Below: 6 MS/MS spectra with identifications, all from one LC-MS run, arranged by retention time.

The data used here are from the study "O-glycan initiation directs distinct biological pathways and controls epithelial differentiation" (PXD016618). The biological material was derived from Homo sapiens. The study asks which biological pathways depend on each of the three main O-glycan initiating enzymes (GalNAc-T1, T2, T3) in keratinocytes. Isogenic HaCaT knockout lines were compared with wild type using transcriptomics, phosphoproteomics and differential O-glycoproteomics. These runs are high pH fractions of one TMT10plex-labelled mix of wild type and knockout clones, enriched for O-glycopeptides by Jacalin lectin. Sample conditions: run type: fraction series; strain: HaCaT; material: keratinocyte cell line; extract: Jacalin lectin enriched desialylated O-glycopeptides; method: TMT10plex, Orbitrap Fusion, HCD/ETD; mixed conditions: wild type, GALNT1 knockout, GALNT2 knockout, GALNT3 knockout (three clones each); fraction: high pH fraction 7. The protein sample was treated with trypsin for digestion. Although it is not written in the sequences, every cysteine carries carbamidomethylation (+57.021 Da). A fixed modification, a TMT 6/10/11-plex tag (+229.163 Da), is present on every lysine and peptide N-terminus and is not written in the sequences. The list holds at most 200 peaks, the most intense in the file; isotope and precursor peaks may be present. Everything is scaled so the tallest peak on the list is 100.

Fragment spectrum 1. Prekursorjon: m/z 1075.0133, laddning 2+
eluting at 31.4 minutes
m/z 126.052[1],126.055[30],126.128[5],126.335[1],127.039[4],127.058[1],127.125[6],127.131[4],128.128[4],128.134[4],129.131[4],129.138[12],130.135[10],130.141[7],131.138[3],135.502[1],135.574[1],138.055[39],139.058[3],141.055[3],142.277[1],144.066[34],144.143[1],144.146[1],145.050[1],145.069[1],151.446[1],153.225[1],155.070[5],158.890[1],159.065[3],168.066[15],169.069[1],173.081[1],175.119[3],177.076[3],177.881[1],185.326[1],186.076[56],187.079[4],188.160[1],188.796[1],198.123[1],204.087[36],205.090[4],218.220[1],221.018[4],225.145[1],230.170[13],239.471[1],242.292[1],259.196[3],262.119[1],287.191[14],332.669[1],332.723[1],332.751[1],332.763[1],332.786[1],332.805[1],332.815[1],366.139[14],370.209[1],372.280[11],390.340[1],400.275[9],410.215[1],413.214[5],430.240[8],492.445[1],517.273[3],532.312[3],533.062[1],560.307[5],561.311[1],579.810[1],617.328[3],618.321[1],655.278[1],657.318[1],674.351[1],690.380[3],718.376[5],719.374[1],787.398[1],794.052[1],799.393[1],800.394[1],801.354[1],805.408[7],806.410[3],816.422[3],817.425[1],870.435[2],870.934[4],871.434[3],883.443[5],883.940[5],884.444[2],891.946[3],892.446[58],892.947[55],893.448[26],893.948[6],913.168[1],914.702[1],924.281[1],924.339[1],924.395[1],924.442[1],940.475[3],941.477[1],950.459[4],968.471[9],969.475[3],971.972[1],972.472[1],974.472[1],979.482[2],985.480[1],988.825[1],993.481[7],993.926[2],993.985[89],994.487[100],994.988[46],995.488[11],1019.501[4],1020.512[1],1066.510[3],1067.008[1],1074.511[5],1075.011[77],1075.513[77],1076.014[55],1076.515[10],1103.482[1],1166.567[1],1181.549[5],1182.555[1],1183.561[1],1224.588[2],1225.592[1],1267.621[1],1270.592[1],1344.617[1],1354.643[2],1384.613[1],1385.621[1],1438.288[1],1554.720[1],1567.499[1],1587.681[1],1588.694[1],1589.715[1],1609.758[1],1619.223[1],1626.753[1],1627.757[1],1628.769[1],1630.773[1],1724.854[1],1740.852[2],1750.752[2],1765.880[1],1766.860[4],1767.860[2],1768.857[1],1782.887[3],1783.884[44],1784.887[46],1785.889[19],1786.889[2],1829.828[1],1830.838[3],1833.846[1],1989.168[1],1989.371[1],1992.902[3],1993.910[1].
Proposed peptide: GICGTSYPTTSPGTR and O-linked sugar of composition HexNAc1Hex1 (+365.132 Da), position not fixed by the fragments [90%]
Marked peaks: Y1(2+) isotope at 994.487 | Y1(2+) at 993.985 | precursor(2+) isotope at 1075.513 | precursor(2+) at 1075.011 | Y0(2+) at 892.446 | ox HexNAc-H2O at 186.076 | Y0(2+) isotope at 892.947 | precursor(2+) 2nd isotope at 1076.014 | Y1(2+) 2nd isotope at 994.988 | Y0 isotope at 1784.887 | Y0 at 1783.884 | ox HexNAc fragment at 138.055 | ox HexNAc at 204.087 | ox HexNAc fragment at 144.066 | Y0(2+) 2nd isotope at 893.448 | Y0 2nd isotope at 1785.889 | ox HexNAc-2H2O at 168.066 | b1 at 287.191 | ox HexHexNAc at 366.139 | intact tag at 230.170 | reporter at 129.138 | Y1(2+) 3rd isotope at 995.488 | a2 at 372.280 | precursor(2+) 3rd isotope at 1076.515 | reporter at 130.135 | b7 at 968.471 | b2 at 400.275 | y4 at 430.240 | b6 at 805.408 | reporter at 130.141 | reporter at 127.125 | Y0(2+) 3rd isotope at 893.948 | y4-17 at 413.214 | b5 at 718.376 | b3 at 560.307 | reporter at 126.128 | reporter at 127.131 | reporter at 128.128 | b7-18 at 950.459 | reporter at 129.131 | ox HexNAc-H2O isotope at 187.079 | reporter at 128.134 | ox HexNAc isotope at 205.090 | a7 at 940.475 | b6 isotope at 806.410 | y10 at 1066.510 | y5 at 517.273 | a3 at 532.312 | ox HexNAc fragment isotope at 139.058 | a1 at 259.196 | reporter at 131.138 | a5 at 690.380 | y1 at 175.119 | b7 isotope at 969.475 | b4 at 617.328 | y8 at 816.422 | y12 at 1224.588 | Y0 3rd isotope at 1786.889 | y9 at 979.482 | b11 at 1354.643 | b10 at 1267.621 | y13 at 1384.613 | y6 at 618.321 | b5 isotope at 719.374 | b6-18 at 787.398 | b14 at 1609.758 | y13 isotope at 1385.621 | y8 isotope at 817.425 | a7 isotope at 941.477 | b9 at 1166.567 | ox HexNAc-2H2O isotope at 169.069 | b3 isotope at 561.311 | y12 isotope at 1225.592

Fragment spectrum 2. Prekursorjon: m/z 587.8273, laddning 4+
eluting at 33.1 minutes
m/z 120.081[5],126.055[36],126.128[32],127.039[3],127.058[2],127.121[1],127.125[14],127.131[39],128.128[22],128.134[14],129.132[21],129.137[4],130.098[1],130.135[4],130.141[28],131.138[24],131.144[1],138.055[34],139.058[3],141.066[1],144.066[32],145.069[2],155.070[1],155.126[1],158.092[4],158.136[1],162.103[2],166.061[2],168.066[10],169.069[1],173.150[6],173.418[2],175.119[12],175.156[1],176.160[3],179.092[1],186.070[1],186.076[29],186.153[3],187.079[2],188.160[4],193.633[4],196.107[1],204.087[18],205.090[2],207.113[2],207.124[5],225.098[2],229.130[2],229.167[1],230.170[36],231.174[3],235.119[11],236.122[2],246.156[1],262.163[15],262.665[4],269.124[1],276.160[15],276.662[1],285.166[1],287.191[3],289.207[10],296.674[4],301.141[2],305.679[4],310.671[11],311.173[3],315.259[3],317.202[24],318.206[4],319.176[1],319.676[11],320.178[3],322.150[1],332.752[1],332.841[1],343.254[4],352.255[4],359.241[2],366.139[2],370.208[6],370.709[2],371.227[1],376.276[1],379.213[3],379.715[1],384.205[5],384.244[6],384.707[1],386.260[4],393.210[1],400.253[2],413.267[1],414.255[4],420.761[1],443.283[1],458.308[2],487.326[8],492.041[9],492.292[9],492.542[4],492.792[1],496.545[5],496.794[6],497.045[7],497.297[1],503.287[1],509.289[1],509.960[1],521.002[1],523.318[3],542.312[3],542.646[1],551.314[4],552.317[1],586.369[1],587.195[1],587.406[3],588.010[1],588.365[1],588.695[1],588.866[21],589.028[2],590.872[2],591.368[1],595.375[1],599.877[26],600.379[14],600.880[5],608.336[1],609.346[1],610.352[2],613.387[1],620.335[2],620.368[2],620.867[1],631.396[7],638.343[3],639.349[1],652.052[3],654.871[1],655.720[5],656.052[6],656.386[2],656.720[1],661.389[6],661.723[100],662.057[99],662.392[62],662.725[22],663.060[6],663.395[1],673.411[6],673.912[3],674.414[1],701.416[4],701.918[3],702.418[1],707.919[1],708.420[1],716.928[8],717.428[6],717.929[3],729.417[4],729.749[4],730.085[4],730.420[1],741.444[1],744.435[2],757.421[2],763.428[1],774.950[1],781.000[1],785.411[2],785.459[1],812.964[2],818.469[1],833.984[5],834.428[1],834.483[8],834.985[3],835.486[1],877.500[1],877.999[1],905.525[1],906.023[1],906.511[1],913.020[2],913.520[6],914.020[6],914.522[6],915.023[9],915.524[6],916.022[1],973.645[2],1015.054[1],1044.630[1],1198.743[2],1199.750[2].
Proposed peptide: SPHSFPKGTQVIAR plus O-linked sugar of composition HexNAc1Hex1 (+365.132 Da), site not determined [90%]
Marked peaks: Y0(3+) at 661.723 | Y0(3+) isotope at 662.057 | Y0(3+) 2nd isotope at 662.392 | reporter at 127.131 | intact tag at 230.170 | ox HexNAc fragment at 138.055 | ox HexNAc fragment at 144.066 | reporter at 126.128 | ox HexNAc-H2O at 186.076 | reporter at 130.141 | y9(2+) at 599.877 | reporter at 131.138 | b1 at 317.202 | reporter at 128.128 | Y0(3+) 3rd isotope at 662.725 | reporter at 129.132 | ox HexNAc at 204.087 | b3(2+) at 276.160 | reporter at 128.134 | reporter at 127.125 | y9(2+) isotope at 600.379 | y1 at 175.119 | b4-18(2+) at 310.671 | b4(2+) at 319.676 | int. PH at 235.119 | a1 at 289.207 | ox HexNAc-2H2O at 168.066 | y13(2+) isotope at 834.483 | y11(2+) at 716.928 | Y0(4+) 2nd isotope at 497.045 | Y0(4+) isotope at 496.794 | y11(2+) isotope at 717.428 | y10(2+) at 673.411 | Y0(4+) at 496.545 | b5-18(2+) at 384.205 | y9(2+) 2nd isotope at 600.880 | immonium F at 120.081 | int. PH-28 at 207.124 | y13(2+) at 833.984 | Y1(3+) at 729.417 | reporter at 130.135 | Y1(3+) isotope at 729.749 | reporter at 129.137 | b3 at 551.314 | y1-17 at 158.092 | a2 at 386.260 | b2 at 414.255 | Y1(3+) 2nd isotope at 730.085 | b1 isotope at 318.206 | b4 at 638.343 | b4(2+) isotope at 320.178 | intact tag isotope at 231.174 | a3 at 523.318 | y10(2+) isotope at 673.912 | y13(2+) 2nd isotope at 834.985 | ox HexNAc fragment isotope at 139.058 | b11(3+) at 542.312 | y11(2+) 2nd isotope at 717.929 | b4-18(2+) isotope at 311.173 | y9 at 1198.743 | ox HexNAc-H2O isotope at 187.079 | y4 at 458.308 | b5 at 785.411 | y2-17 at 229.130 | y7 at 744.435 | ox HexHexNAc at 366.139 | y9 isotope at 1199.750 | b4-18 at 620.335 | y9(3+) at 400.253 | ox HexNAc isotope at 205.090 | b11(2+) at 812.964 | ox HexNAc fragment isotope at 145.069 | y9-18(2+) at 590.872 | a4 at 610.352 | y3 at 359.241 | int. PH isotope at 236.122 | b7(2+) at 620.368 | a5 at 757.421 | int. HS at 225.098 | Y1(3+) 3rd isotope at 730.420 | int. PHS at 322.150 | y2 at 246.156 | b10(3+) at 509.289 | y11-18(2+) at 707.919 | b11(3+) isotope at 542.646 | y11-18(2+) isotope at 708.420 | b10(2+) at 763.428 | Y0(4+) 3rd isotope at 497.297 | ox HexNAc-2H2O isotope at 169.069 | y13(2+) 3rd isotope at 835.486 | y10(2+) 2nd isotope at 674.414 | int. PKGTQ at 741.444 | b3(2+) isotope at 276.662 | reporter at 127.121 | reporter at 131.144 | b5-18(2+) isotope at 384.707 | int. PKGT at 613.387 | b7(2+) isotope at 620.867 | b4 isotope at 639.349 | b3 isotope at 552.317

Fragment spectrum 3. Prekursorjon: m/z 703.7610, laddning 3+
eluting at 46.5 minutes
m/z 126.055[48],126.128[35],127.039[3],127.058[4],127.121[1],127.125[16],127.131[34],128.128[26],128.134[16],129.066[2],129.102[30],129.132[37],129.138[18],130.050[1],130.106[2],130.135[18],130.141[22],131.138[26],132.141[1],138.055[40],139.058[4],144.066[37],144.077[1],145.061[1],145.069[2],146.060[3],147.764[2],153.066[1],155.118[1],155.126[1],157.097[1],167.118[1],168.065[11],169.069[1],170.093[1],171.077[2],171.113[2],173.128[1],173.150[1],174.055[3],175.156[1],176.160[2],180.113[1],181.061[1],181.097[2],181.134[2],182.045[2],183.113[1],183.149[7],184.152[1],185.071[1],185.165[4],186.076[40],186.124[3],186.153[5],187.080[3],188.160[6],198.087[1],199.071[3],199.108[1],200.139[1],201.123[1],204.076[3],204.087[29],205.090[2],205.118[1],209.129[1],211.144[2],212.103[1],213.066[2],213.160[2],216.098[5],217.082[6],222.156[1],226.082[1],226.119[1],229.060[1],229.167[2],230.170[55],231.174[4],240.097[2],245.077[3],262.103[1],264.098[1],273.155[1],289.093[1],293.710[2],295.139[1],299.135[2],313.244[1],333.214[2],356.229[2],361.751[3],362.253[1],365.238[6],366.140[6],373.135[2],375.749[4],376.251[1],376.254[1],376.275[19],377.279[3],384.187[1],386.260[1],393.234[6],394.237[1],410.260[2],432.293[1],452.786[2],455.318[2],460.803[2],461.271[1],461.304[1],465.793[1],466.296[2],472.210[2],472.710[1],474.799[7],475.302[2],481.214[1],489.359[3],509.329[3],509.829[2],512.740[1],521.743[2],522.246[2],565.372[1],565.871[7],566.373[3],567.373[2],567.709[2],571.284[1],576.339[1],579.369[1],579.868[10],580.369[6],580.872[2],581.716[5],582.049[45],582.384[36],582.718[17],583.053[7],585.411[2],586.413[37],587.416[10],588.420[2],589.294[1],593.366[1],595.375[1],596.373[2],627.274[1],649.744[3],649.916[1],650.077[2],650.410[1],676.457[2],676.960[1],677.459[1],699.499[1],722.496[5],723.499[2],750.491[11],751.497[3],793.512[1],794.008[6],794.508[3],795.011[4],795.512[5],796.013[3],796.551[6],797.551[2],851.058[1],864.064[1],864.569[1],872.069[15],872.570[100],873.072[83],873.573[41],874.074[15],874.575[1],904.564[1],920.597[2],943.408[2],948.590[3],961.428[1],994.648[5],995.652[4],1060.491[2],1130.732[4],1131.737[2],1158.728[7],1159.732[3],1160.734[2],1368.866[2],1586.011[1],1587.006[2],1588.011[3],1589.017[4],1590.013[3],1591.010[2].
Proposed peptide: YKPT[Glycan:O-HexNAc1Hex1]PIPIK [90%]
Marked peaks: Y0(2+) at 872.570 | Y0(2+) isotope at 873.072 | intact tag at 230.170 | Y0(3+) at 582.049 | Y0(2+) 2nd isotope at 873.573 | ox HexNAc-H2O at 186.076 | ox HexNAc fragment at 138.055 | ox HexNAc fragment at 144.066 | y3 at 586.413 | reporter at 129.132 | Y0(3+) isotope at 582.384 | reporter at 126.128 | reporter at 127.131 | ox HexNAc at 204.087 | reporter at 131.138 | reporter at 128.128 | reporter at 130.141 | y1 at 376.275 | reporter at 129.138 | reporter at 130.135 | Y0(3+) 2nd isotope at 582.718 | reporter at 128.134 | reporter at 127.125 | Y0(2+) 3rd isotope at 874.074 | ox HexNAc-2H2O at 168.065 | b2 at 750.491 | b6(2+) at 579.868 | y3 isotope at 587.416 | b4(2+) at 474.799 | Y0(3+) 3rd isotope at 583.053 | int. PI-28 at 183.149 | b6 at 1158.728 | b6(2+) isotope at 580.369 | ox HexHexNAc at 366.140 | y5 at 796.551 | b1 at 393.234 | a1 at 365.238 | y7 at 994.648 | a2 at 722.496 | intact tag isotope at 231.174 | b2(2+) at 375.749 | y7 isotope at 995.652 | a6 at 1130.732 | ox HexNAc fragment isotope at 139.058 | b6 isotope at 1159.732 | b2 isotope at 751.497 | y1 isotope at 377.279 | ox HexNAc-H2O isotope at 187.080 | b4 at 948.590 | y2 at 489.359 | Y1(3+) at 649.744 | b4(2+) isotope at 475.302 | int. PI at 211.144 | y5 isotope at 797.551 | y8(2+) at 676.457 | Y1(3+) isotope at 650.077 | ox HexNAc fragment isotope at 145.069 | a4 at 920.597 | int. PT-18 at 181.097 | ox HexNAc isotope at 205.090 | y3(2+) at 293.710 | b6 2nd isotope at 1160.734 | b6(2+) 2nd isotope at 580.872 | int. KP at 455.318 | a2 isotope at 723.499 | int. PT-28 at 171.113 | y3 2nd isotope at 588.420 | b8 at 1368.866 | a6 isotope at 1131.737 | b1 isotope at 394.237 | int. PI-28 isotope at 184.152 | b4-18(2+) at 465.793 | Y1(3+) 2nd isotope at 650.410 | int. PT at 199.108 | ox HexNAc-2H2O isotope at 169.069 | b2(2+) isotope at 376.254 | reporter at 127.121 | b2(2+) isotope at 376.251 | y8(2+) isotope at 676.960 | reporter isotope at 132.141

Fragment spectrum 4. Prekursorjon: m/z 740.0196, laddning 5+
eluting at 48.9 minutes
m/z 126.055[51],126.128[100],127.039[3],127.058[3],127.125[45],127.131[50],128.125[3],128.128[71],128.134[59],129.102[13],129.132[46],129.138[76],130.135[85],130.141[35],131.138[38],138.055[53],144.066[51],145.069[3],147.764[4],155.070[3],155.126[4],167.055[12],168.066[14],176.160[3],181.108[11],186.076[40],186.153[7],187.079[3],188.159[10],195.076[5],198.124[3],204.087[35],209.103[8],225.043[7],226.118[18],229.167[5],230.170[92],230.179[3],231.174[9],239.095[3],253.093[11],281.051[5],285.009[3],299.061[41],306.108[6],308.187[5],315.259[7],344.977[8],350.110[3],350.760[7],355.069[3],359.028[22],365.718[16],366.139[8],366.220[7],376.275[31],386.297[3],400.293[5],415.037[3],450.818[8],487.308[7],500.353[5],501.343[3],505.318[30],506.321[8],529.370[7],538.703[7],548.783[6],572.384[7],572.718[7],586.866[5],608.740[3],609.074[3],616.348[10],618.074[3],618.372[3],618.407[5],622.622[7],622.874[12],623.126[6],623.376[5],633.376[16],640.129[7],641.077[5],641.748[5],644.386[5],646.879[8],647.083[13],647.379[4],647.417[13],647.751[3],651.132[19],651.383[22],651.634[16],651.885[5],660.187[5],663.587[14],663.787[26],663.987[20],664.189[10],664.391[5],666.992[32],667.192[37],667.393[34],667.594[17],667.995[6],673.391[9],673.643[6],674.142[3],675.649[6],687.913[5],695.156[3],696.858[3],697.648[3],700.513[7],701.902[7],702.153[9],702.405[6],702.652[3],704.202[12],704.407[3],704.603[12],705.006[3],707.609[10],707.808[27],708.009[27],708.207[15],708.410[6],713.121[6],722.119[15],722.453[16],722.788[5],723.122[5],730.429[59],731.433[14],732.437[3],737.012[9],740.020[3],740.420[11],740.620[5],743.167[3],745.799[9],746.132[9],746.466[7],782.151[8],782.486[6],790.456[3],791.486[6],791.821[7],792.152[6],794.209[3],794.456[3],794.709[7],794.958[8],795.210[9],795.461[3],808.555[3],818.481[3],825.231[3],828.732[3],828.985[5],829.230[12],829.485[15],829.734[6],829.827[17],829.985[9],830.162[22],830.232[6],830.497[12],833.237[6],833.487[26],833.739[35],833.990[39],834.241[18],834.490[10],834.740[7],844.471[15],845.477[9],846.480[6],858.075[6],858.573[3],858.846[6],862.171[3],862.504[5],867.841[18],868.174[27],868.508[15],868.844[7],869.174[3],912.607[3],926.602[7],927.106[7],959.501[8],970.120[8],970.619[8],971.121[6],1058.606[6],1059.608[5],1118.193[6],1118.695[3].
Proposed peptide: LKVTVSGKITHSPQAHDNPQEK with O-linked sugar of composition HexNAc1Hex1 (+365.132 Da); the site is not settled [90%]
Marked peaks: reporter at 126.128 | intact tag at 230.170 | reporter at 130.135 | reporter at 129.138 | reporter at 128.128 | y4 at 730.429 | reporter at 128.134 | ox HexNAc fragment at 138.055 | ox HexNAc fragment at 144.066 | reporter at 127.131 | reporter at 129.132 | reporter at 127.125 | ox HexNAc-H2O at 186.076 | Y0(4+) 2nd isotope at 833.990 | reporter at 131.138 | Y0(5+) isotope at 667.192 | Y0(4+) isotope at 833.739 | ox HexNAc at 204.087 | reporter at 130.141 | Y0(5+) 2nd isotope at 667.393 | Y0(5+) at 666.992 | y1 at 376.275 | y2 at 505.318 | b18(3+) isotope at 868.174 | Y1(5+) isotope at 707.808 | Y1(5+) 2nd isotope at 708.009 | Y0(4+) at 833.487 | int. PQ at 226.118 | b18(3+) at 867.841 | Y0(4+) 3rd isotope at 834.241 | Y0(5+) 3rd isotope at 667.594 | b14(3+) isotope at 722.453 | y4(2+) at 365.718 | y3 at 633.376 | b14(3+) at 722.119 | Y1(5+) 3rd isotope at 708.207 | b18(3+) 2nd isotope at 868.508 | y5 at 844.471 | y4 isotope at 731.433 | ox HexNAc-2H2O at 168.066 | b12(3+) isotope at 647.417 | b12(3+) at 647.083 | int. AH-28 at 181.108 | int. HD at 253.093 | Y1(5+) at 707.609 | y3-17 at 616.348 | y5 isotope at 845.477 | b15(3+) at 745.799 | b15(3+) isotope at 746.132 | intact tag isotope at 231.174 | b4(2+) at 450.818 | y6 at 959.501 | b12(2+) at 970.120 | b12(2+) isotope at 970.619 | int. AH at 209.103 | y2 isotope at 506.321 | ox HexHexNAc at 366.139 | y2-18 at 487.308 | b7(2+) at 572.384 | b9(3+) at 538.703 | b11(2+) at 926.602 | a1 at 315.259 | b18(3+) 3rd isotope at 868.844 | b2 at 700.513 | y4(2+) isotope at 366.220 | b11(2+) isotope at 927.106 | b2(2+) at 350.760 | b16(3+) isotope at 791.821 | b15(3+) 2nd isotope at 746.466 | y5 2nd isotope at 846.480 | b12(2+) 2nd isotope at 971.121 | b15(2+) at 1118.193 | b16(3+) at 791.486 | b10(2+) at 858.075 | y7(2+) at 548.783 | b16(3+) 2nd isotope at 792.152 | b14(3+) 2nd isotope at 722.788 | b3(2+) at 400.293 | b5(2+) at 500.353 | y3-18(2+) at 308.187 | b14(3+) 3rd isotope at 723.122 | ox HexNAc fragment isotope at 145.069 | b10(2+) isotope at 858.573 | b12(3+) 2nd isotope at 647.751 | y4 2nd isotope at 732.437 | int. PQ-28 at 198.124 | b15(2+) isotope at 1118.695 | reporter at 128.125 | ox HexNAc-H2O isotope at 187.079 | precursor(5+) at 740.020

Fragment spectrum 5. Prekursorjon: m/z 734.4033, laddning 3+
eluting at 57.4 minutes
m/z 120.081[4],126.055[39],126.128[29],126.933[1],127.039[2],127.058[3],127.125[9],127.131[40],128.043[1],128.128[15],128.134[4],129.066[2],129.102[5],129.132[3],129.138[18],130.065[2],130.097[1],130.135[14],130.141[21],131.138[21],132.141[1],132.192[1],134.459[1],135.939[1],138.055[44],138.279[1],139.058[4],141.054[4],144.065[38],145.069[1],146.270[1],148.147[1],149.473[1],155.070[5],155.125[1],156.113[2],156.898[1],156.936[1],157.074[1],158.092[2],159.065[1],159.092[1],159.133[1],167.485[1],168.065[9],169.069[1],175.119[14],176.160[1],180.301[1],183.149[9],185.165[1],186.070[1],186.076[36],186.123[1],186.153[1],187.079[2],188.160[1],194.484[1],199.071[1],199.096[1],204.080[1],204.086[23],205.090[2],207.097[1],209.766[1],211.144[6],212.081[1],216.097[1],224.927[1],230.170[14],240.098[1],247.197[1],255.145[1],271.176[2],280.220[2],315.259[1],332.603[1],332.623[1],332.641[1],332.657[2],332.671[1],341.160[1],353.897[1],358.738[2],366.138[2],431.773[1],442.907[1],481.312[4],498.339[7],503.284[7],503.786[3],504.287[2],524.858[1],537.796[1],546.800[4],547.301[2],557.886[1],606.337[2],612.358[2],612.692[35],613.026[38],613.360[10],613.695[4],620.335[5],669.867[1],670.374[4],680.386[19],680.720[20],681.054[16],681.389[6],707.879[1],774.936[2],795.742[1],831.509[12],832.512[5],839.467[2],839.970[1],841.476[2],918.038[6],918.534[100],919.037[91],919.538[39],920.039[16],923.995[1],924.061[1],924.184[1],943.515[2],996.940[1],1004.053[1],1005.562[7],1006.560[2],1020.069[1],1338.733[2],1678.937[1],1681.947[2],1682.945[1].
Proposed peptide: KESSDSFVPLLR + O-linked sugar of composition HexNAc1Hex1 (+365.132 Da) (site open) [90%]
Marked peaks: Y0(2+) at 918.534 | Y0(2+) isotope at 919.037 | ox HexNAc fragment at 138.055 | reporter at 127.131 | Y0(2+) 2nd isotope at 919.538 | Y0(3+) isotope at 613.026 | ox HexNAc fragment at 144.065 | ox HexNAc-H2O at 186.076 | Y0(3+) at 612.692 | reporter at 126.128 | ox HexNAc at 204.086 | reporter at 131.138 | reporter at 130.141 | Y1(3+) isotope at 680.720 | Y1(3+) at 680.386 | reporter at 129.138 | Y0(2+) 3rd isotope at 920.039 | Y1(3+) 2nd isotope at 681.054 | reporter at 128.128 | y1 at 175.119 | intact tag at 230.170 | reporter at 130.135 | y7 at 831.509 | Y0(3+) 2nd isotope at 613.360 | int. PL-28 at 183.149 | ox HexNAc-2H2O at 168.065 | reporter at 127.125 | y4 at 498.339 | b5 at 1005.562 | b5(2+) at 503.284 | int. PL at 211.144 | Y1(3+) 3rd isotope at 681.389 | b7(2+) at 620.335 | y7 isotope at 832.512 | reporter at 128.134 | y4-17 at 481.312 | Y0(3+) 3rd isotope at 613.695 | immonium F at 120.081 | ox HexNAc fragment isotope at 139.058 | b6(2+) at 546.800 | b5(2+) isotope at 503.786 | reporter at 129.132 | b2(2+) at 358.738 | y2-17 at 271.176 | y1-17 at 158.092 | ox HexNAc isotope at 205.090 | b5 isotope at 1006.560 | ox HexNAc-H2O isotope at 187.079 | b8 at 1338.733 | b10(2+) at 774.936 | b6(2+) isotope at 547.301 | b5(2+) 2nd isotope at 504.287 | ox HexHexNAc at 366.138 | b8(2+) at 669.867 | b6-18(2+) at 537.796 | ox HexNAc-2H2O isotope at 169.069 | Y1(2+) at 1020.069 | ox HexNAc fragment isotope at 145.069 | reporter isotope at 132.141

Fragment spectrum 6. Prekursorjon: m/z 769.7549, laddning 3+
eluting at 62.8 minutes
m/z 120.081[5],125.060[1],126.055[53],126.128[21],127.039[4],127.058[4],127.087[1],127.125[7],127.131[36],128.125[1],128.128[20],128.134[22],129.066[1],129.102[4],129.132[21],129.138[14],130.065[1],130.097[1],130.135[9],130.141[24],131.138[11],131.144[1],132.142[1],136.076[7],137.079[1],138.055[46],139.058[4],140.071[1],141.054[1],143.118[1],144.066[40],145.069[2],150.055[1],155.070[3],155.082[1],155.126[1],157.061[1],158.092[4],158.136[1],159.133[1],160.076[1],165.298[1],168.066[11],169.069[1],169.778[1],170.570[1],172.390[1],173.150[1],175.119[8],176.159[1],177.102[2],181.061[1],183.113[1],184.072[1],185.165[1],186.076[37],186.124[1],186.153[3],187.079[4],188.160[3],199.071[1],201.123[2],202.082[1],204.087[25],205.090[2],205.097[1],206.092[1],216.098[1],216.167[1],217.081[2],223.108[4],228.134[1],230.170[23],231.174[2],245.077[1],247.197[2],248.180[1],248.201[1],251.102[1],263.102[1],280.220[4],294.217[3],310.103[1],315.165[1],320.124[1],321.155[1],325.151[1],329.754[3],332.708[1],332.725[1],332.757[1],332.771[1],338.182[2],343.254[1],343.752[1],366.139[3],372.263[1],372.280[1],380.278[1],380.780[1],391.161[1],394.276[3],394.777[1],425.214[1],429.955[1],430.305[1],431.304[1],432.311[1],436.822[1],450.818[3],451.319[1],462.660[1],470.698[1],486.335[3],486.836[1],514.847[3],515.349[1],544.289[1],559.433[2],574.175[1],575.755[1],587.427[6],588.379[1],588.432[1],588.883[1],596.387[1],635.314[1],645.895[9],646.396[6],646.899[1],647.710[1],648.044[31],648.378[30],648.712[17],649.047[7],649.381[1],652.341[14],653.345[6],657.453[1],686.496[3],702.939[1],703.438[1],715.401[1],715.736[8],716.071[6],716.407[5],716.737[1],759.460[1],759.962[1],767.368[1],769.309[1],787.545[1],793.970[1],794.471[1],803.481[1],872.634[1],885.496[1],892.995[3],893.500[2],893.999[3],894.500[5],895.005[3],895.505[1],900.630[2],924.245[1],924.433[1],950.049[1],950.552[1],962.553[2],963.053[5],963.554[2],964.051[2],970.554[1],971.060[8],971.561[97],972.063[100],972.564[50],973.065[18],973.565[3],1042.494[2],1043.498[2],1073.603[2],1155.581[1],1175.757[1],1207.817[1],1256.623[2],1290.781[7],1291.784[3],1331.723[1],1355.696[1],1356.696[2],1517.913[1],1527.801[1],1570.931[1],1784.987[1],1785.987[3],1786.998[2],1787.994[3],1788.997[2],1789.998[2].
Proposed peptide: KVTIAGFDLNSYR + O-linked sugar of composition HexNAc1Hex1 (+365.132 Da) (site open) [90%]
Marked peaks: Y0(2+) isotope at 972.063 | Y0(2+) at 971.561 | Y0(2+) 2nd isotope at 972.564 | ox HexNAc fragment at 138.055 | ox HexNAc fragment at 144.066 | ox HexNAc-H2O at 186.076 | reporter at 127.131 | Y0(3+) at 648.044 | Y0(3+) isotope at 648.378 | ox HexNAc at 204.087 | reporter at 130.141 | intact tag at 230.170 | reporter at 128.134 | reporter at 126.128 | reporter at 129.132 | reporter at 128.128 | Y0(2+) 3rd isotope at 973.065 | Y0(3+) 2nd isotope at 648.712 | y5 at 652.341 | reporter at 129.138 | reporter at 131.138 | ox HexNAc-2H2O at 168.066 | reporter at 130.135 | b8(2+) at 645.895 | y1 at 175.119 | Y1(3+) at 715.736 | b8 at 1290.781 | immonium Y at 136.076 | Y0(3+) 3rd isotope at 649.047 | reporter at 127.125 | Y1(3+) isotope at 716.071 | b8(2+) isotope at 646.396 | b1 at 587.427 | y5 isotope at 653.345 | Y1(3+) 2nd isotope at 716.407 | immonium F at 120.081 | ox HexNAc fragment isotope at 139.058 | int. SY-28 at 223.108 | y1-17 at 158.092 | ox HexNAc-H2O isotope at 187.079 | b5(2+) at 486.335 | b8 isotope at 1291.784 | b3(2+) at 394.276 | ox HexHexNAc at 366.139 | b4(2+) at 450.818 | b6(2+) at 514.847 | b1(2+) at 294.217 | b2 at 686.496 | intact tag isotope at 231.174 | a1 at 559.433 | y9 at 1042.494 | y9 isotope at 1043.498 | ox HexNAc fragment isotope at 145.069 | y11 at 1256.623 | int. GF-28 at 177.102 | int. VT at 201.123 | ox HexNAc isotope at 205.090 | y2 at 338.182 | b4 at 900.630 | b3(2+) isotope at 394.777 | b7(2+) at 588.379 | int. GFD at 320.124 | int. AGFD at 391.161 | y12 at 1355.696 | b1 isotope at 588.432 | y3 at 425.214 | b8(2+) 2nd isotope at 646.899 | int. VT-18 at 183.113 | int. GF at 205.097 | b6(2+) isotope at 515.349 | int. SY at 251.102 | int. LNS at 315.165 | a4 at 872.634 | Y1(3+) 3rd isotope at 716.737 | b5(2+) isotope at 486.836 | reporter at 131.144 | int. FD at 263.102 | int. AG at 129.066 | reporter at 128.125 | immonium Y isotope at 137.079 | int. LN at 228.134 | b7(2+) isotope at 588.883 | b4(2+) isotope at 451.319 | int. NS-18 at 184.072 | ox HexNAc-2H2O isotope at 169.069 | int. NS at 202.082 | reporter isotope at 132.142